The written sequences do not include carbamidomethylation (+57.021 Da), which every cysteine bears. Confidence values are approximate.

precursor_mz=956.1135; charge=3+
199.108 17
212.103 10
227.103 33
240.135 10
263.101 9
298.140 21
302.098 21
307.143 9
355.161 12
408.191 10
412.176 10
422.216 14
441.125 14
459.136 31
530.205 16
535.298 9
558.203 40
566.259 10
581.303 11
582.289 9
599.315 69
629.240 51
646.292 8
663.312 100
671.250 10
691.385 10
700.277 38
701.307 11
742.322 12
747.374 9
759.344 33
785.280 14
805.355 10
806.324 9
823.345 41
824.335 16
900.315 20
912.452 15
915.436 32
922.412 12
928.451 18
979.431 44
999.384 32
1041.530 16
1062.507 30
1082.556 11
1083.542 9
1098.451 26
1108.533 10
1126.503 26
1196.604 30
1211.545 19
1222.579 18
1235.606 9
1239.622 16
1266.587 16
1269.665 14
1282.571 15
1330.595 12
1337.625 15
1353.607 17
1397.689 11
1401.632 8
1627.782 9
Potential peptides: unidentified
Observed mass: 2865.319 Da

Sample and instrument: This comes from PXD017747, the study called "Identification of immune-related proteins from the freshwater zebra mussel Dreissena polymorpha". organism=Dreissena polymorpha. The proteins had been digested by trypsin. The instrument was Q Exactive HF.